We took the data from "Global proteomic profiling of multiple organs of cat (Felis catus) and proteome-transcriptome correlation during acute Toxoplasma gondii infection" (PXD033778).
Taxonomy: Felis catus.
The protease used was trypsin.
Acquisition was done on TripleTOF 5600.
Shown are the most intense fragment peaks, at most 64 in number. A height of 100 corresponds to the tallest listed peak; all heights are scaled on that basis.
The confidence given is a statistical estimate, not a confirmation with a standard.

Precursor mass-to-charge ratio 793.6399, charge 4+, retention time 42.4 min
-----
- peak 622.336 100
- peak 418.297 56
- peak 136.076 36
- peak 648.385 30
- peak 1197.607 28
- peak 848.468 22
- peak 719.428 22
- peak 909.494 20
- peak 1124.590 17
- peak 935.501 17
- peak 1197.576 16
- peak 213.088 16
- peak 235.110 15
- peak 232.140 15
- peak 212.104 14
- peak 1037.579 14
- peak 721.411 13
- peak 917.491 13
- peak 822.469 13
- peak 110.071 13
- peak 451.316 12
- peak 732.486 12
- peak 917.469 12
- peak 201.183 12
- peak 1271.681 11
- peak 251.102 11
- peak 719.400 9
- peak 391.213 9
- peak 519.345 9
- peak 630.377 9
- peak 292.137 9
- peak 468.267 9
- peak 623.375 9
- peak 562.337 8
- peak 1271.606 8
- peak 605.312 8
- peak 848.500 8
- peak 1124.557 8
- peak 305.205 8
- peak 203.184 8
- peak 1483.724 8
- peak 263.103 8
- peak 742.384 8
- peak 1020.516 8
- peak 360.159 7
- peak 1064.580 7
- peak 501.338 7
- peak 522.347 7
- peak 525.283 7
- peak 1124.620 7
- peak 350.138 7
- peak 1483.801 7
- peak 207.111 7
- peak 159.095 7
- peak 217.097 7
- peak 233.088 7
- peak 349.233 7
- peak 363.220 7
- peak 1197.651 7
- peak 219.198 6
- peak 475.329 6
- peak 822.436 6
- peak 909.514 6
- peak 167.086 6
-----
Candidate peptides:
1. (+304.21)-LTEAESFDYSEIPNFSQSTVPGHVGR, confident, 99%
Mods: an iTRAQ 8-plex tag on the N-terminus; Chemical formula: C133[13C]7H211N36[15N]O47; Calculated mass: 3170.5463 Da; Precursor mass error: -5.0 ppm; Matched intensity: 62%; Bonds covered: 15 of 25; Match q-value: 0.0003; Source protein: Purine nucleoside phosphorylase (PNP, A0ABI7XWD4); Protein's organism: Felis catus; Measured neutral mass: 3170.530 Da; Residues the ladder does not order: F7-D8, Y9-F15, S16-Q17, H23-V24, G25-R26
What each peak is:
110.071: immonium H
136.076: immonium Y
212.104: int. PN
217.097: int. SF-H2O
232.140: y2
235.110: int. SF
251.102: int. YS
263.103: int. FD
418.297: b1
468.267: y4
501.338: b2-H2O
519.345: b2
525.283: y5
605.312: y6-NH3
622.336: y6
630.377: b3-H2O
648.385: b3
719.428: b4
721.411: y7
822.469: y8
848.468: b5
909.494: y9
917.491: b6-H2O
935.501: b6
1020.516: y10-NH3
1124.590: y11
1197.607: b8